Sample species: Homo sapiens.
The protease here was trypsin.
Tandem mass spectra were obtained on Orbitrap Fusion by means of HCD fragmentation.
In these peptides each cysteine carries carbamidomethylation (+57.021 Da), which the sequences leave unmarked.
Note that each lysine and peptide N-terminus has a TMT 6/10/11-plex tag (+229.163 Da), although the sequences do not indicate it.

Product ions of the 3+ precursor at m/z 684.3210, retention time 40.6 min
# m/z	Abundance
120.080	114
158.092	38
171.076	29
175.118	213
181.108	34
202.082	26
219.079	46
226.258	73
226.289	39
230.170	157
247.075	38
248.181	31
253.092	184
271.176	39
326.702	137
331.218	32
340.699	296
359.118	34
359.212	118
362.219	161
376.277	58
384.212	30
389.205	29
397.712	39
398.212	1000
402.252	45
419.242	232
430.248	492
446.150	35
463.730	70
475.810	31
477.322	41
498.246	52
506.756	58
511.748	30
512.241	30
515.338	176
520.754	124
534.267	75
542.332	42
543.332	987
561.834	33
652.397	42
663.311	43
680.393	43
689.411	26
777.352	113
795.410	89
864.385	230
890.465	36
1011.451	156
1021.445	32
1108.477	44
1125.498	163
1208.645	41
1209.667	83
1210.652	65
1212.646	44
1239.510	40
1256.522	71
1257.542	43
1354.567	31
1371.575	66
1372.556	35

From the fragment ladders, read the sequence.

The 3+ precursor ion, m/z 684.3210, has neutral mass 2049.941 Da.

y series, C-terminal residue first, counted from water plus a proton (19.018):
y1 175.118: +156.100 = R
y3 419.242: +244.124 = a gap, perhaps F + P, or L/I + M
y4 534.267: +115.025 = D
y5 663.311: +129.044 = E
y6 777.352: +114.041 = N
y7 864.385: +87.033 = S
y8 1011.451: +147.066 = F
y9 1125.498: +114.047 = N
What remains between the final y ion and the whole peptide (MH+)? 925.45 = a stretch of undetermined residues

b series, N-terminal residue first, counted from a proton (1.007):
b1 359.212: +358.205 = E with the terminal +229.16
b2 430.248: +71.036 = A
b3 543.332: +113.084 = L/I
b4 680.393: +137.061 = H
b5 795.410: +115.017 = D

From b 795.410, y 1125.498 and the neutral mass: 131.05 = M

These singly charged ions give only part of the sequence: EALHDMNFSNED[244.124 Da]R. Read L as L or I.

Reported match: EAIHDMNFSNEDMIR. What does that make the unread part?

244.124 Da is MI, whose residues add up to 244.125.
The peptide's calculated mass is 2049.945 Da.

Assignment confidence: 0.99
Peak labels:
imm(F)	120.080
y1-NH3	158.092
y1	175.118
int SN	202.082
int DM-CO	219.079
intact tag	230.170
int DM	247.075
int HD	253.092
y2-NH3	271.176
a1	331.218
b4++	340.699
int NED	359.118
b1	359.212
b5-H2O++	389.205
b5++	398.212
a2	402.252
y3	419.242
b2	430.248
int SNED	446.150
b6++	463.730
b7-H2O++	511.748
b7-NH3++	512.241
a3	515.338
b7++	520.754
y4	534.267
b3	543.332
a4	652.397
y5	663.311
b4	680.393
y6	777.352
b5	795.410
y7	864.385
y8	1011.451
y9-NH3	1108.477
y9	1125.498
y10-NH3	1239.510